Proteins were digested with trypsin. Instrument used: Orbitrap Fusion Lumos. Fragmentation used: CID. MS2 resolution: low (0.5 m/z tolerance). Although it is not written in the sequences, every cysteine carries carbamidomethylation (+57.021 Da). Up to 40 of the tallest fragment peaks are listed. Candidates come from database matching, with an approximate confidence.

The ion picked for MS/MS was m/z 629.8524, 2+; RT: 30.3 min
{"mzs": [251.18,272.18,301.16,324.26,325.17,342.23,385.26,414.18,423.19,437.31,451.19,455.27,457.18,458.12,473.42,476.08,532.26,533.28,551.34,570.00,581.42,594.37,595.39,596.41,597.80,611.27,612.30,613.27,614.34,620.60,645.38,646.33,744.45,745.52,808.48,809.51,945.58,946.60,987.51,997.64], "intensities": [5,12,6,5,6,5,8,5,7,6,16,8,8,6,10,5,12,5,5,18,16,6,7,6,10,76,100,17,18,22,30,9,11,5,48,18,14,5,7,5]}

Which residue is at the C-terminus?
Arginine, i.e. R.

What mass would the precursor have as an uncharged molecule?
Using (m/z − 1.00728) × 2, the mass is 1257.690 Da.

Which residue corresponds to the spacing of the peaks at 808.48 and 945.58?
The gap amounts to 137.10; the matching residue is histidine (H) at residue mass 137.06.

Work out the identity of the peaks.
  272.18 y2 +PR
  385.26 y3 +L
  532.26 y4 +M[Oxidation]
  645.38 y5 +L
  808.48 y6 +Y
  945.58 y7 +H
  473.42 y7 2+
  451.19 b4
  614.34 b5 +Y
  987.51 b8 +LM[Oxidation]L
  423.19 a4
  533.28 y4 isotope
  646.33 y5 isotope
  809.51 y6 isotope
  946.60 y7 isotope

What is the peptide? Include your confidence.
LSIHYLM[Oxidation]LPR [confident]